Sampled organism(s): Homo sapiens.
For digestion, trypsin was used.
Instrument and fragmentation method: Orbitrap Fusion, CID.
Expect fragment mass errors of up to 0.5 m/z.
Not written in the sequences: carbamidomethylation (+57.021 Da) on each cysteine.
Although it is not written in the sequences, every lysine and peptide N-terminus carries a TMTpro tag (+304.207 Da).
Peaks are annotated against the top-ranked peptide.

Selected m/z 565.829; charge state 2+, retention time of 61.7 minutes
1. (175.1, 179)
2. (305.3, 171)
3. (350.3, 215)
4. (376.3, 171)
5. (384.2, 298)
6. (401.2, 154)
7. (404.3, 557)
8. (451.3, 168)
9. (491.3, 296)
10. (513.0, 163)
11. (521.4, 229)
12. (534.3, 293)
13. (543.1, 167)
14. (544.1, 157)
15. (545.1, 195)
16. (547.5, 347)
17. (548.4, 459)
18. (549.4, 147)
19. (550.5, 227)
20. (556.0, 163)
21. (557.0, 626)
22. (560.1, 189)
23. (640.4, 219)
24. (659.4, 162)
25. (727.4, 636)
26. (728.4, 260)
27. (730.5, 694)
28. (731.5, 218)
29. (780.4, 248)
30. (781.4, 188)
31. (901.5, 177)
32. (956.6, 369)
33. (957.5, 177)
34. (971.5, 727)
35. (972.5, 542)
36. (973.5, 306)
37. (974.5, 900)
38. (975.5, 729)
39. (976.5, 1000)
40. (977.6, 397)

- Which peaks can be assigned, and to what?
  - y1, 175.1
- y3, 401.2
- y6, 640.4
- y7, 727.4
- b1, 404.3
- b2, 491.3
- b4, 659.4
- b5, 730.5
- b7, 956.6
- y3-NH3, 384.2
- a1, 376.3
- precursor-H2O++, 557.0
- y7 13C, 728.4
- b5 13C, 731.5
- b7 13C, 957.5

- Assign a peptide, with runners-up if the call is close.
  VSPAAPER, 99%

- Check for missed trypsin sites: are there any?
  Count: 0.

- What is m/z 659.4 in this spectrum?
  For m/z 659.4, the assignment is b4: the first 4 residues (VSPA), charge 1+.

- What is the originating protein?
  Cell surface glycoprotein MUC18 (MCAM, P43121), residues 348 to 355.